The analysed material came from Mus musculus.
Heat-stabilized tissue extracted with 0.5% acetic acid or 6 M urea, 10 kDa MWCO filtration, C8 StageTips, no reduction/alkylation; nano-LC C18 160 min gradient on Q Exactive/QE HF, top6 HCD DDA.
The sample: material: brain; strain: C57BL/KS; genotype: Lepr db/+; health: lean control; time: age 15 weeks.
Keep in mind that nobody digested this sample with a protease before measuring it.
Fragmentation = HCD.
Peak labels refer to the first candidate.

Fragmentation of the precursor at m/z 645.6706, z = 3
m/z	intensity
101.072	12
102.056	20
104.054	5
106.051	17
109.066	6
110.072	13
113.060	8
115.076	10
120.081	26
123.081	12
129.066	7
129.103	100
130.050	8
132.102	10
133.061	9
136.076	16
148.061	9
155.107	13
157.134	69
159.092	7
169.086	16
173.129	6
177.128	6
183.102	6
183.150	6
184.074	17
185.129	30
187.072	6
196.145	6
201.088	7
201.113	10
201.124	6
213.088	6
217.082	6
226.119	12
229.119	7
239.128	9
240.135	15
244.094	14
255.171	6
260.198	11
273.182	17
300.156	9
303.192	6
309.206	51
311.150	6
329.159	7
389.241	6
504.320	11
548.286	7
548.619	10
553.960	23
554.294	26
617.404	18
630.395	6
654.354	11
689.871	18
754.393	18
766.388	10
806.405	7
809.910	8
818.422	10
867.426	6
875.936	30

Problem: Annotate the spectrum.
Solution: y(1)+ +L at 132.102, y(2)+ +K at 260.198, y(3)+ +E at 389.241, y(11)++ at 654.354, y(12)++ +A at 689.871, y(13)++ +E at 754.393, y(14)++ +Q at 818.422, y(15)++ +D at 875.936, b(2)+ +AL at 185.129, b(3)+ +D at 300.156, y(14)-NH3++ at 809.910, y(15)-NH3++ at 867.426, a(2)+ at 157.134, imm(Q) at 101.072, imm(E) at 102.056, imm(Y) at 136.076

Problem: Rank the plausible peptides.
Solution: ALDQEAYTRIQAGEEKL
Match probability: 99%

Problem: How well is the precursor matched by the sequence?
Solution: m/z (calc) = 645.6654; error = +8.0 ppm.